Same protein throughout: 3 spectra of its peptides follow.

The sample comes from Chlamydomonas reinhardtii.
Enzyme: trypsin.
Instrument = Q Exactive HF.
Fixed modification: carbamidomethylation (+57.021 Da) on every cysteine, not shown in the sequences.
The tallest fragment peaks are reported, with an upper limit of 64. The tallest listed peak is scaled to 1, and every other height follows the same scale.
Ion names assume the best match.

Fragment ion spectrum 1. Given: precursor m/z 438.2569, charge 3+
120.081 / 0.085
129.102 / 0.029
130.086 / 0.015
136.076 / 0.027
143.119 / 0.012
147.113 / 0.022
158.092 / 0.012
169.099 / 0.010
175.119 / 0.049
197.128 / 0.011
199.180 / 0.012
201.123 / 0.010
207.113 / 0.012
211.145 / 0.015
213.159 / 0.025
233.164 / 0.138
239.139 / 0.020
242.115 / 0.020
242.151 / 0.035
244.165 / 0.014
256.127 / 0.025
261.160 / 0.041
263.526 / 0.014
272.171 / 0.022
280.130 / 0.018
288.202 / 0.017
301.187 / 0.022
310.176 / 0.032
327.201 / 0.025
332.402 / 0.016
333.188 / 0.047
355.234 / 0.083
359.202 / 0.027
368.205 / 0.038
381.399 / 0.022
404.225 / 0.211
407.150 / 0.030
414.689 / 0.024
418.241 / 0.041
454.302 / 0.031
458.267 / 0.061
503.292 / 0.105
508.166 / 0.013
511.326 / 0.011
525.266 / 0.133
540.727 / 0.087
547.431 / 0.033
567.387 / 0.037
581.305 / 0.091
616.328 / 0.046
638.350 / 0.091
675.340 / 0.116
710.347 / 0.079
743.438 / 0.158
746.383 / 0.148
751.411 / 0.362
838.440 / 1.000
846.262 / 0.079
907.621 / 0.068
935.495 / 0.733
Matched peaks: 175.12 is y1 +R; 333.19 is y3 +GT; 404.23 is y4 +A; 503.29 is y5 +V; 675.34 is y7 +GD; 746.38 is y8 +A; 213.16 is b2 +LV; 355.23 is b4 +AA; 454.30 is b5 +V; 567.39 is b6 +L; 158.09 is y1-NH3
First choice: LVAAVLAGDVAGTR
Match probability: 99%
Other contenders: none found

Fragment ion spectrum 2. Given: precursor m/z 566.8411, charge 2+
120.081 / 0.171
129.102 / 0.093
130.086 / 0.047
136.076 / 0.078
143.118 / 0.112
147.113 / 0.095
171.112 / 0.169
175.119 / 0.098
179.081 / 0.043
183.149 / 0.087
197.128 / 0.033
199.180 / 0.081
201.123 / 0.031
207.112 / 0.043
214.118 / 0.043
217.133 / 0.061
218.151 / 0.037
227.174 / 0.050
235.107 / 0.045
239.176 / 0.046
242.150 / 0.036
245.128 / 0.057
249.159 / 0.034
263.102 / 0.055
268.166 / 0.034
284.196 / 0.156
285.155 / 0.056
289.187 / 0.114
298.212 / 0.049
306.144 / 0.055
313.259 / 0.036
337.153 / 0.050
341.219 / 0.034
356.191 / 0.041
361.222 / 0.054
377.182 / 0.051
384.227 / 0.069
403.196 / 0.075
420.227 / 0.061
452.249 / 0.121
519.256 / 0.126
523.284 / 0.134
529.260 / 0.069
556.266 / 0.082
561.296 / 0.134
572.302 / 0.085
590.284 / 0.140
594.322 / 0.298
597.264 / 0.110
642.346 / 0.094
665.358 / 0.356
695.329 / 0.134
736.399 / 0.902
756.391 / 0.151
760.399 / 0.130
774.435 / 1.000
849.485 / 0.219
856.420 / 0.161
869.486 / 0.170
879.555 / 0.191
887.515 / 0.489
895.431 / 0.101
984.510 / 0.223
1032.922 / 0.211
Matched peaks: 147.11 is y1 +K; 218.15 is y2 +A; 289.19 is y3 +A; 452.25 is y4 +Y; 523.28 is y5 +A; 594.32 is y6 +A; 665.36 is y7 +A; 736.40 is y8 +A; 849.49 is y9 +L; 171.11 is b2 +AV; 284.20 is b3 +L; 129.10 is y1-H2O; 130.09 is y1-NH3; 201.12 is y2-NH3; 143.12 is a2; 214.12 is internal-AAA; 285.16 is internal-AAAA; 298.21 is internal-LLA; 306.14 is internal-AAY; 377.18 is internal-AAAY; 136.08 is immonium Y
First choice: AVLLAAAAYAAK
Match probability: 99%
Other contenders: none found

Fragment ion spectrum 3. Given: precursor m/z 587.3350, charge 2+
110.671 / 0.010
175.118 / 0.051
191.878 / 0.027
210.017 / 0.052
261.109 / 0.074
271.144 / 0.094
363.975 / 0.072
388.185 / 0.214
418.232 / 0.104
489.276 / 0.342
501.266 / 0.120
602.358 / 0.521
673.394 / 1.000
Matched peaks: 175.12 is y1 +R; 489.28 is y5; 602.36 is y6 +L; 673.39 is y7 +A; 388.19 is b3 +[Gln->pyro-Glu]-QLY; 501.27 is b4 +L
First choice: [Gln->pyro-Glu]-QLYLALAAATR
Match probability: 99%
Other contenders: none found

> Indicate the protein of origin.
Uncharacterized protein (CHLRE_09g417200v5, A8J538).

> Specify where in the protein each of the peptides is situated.
AVLLAAAAYAAK (138-149), QLYLALAAATR (182-192), LVAAVLAGDVAGTR (268-281).

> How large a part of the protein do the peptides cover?
37 of 420 amino acid residues (9%).